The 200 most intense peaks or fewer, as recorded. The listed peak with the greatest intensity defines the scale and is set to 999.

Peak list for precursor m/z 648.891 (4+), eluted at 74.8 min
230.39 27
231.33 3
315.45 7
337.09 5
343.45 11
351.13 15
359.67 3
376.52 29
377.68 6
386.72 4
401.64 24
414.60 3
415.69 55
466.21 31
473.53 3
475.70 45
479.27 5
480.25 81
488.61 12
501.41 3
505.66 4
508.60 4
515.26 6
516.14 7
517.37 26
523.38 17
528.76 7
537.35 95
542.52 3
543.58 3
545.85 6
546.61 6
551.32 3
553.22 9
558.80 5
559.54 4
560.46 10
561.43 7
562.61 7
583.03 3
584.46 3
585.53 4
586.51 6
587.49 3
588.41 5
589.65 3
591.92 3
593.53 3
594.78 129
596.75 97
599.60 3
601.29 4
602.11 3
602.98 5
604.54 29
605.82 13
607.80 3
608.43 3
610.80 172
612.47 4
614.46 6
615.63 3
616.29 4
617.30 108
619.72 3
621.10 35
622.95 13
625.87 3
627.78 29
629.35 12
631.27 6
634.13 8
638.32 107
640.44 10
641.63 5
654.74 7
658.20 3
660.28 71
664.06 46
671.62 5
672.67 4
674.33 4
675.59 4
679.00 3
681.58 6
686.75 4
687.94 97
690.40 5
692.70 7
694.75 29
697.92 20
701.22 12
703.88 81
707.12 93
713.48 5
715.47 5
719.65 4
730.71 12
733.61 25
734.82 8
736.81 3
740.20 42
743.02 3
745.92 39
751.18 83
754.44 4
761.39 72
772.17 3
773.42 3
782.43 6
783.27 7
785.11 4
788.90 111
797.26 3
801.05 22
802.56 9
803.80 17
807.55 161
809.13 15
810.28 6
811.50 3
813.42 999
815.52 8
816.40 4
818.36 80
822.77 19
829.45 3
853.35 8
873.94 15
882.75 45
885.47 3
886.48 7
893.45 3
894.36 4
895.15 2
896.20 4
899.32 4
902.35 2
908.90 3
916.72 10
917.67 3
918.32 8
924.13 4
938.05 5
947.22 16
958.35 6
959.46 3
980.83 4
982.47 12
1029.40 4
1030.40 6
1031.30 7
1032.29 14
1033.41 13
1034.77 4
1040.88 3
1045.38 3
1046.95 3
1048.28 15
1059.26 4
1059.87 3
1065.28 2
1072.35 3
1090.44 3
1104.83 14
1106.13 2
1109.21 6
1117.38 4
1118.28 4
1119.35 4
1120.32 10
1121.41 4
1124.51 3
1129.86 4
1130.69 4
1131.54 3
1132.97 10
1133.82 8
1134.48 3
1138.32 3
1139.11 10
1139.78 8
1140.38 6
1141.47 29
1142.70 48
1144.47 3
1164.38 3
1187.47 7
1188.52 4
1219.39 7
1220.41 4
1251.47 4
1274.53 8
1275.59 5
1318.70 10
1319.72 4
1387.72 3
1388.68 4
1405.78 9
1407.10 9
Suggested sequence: (+229.16)-IK(+229.16)EENFVSPK(+229.16)EEVK(+229.16)
Certainty: 0.99
Elemental formula: C107[13C]16H202N22[15N]4O33; Theoretical neutral mass: 2591.5346 Da; Share of listed intensity explained: 25%; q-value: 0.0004; Source protein: Insulin-like growth factor 2 mRNA-binding protein 3 (IGF2BP3, O00425); Neutral mass: 2591.535 Da; Residues whose order the peaks leave open: I1-E3, P9-K10
Annotation: 376.52 -> y1+, 604.54 -> y3+, 733.61 -> y4+, 594.78 -> y6++, 638.32 -> y7++, 761.39 -> y9++, 818.36 -> y10++, 882.75 -> y11++, 480.25 -> b4++, 610.80 -> b6++, 660.28 -> b7++, 703.88 -> b8++, 664.06 -> b11+++, 707.12 -> b12+++, 377.68 -> y1+ M+1

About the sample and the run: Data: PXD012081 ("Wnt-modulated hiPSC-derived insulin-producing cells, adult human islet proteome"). Sample: Homo sapiens. The sample: run type: fraction series; material: hiPSC-derived pancreatic endocrine cells and adult pancreatic islets (mixed in TMT pool); extract: basic pH reversed-phase peptide fraction. Protease used: trypsin. The measurements used Orbitrap Fusion as the mass spectrometer and CID for fragmentation. Fragment m/z values are accurate only to about 0.5.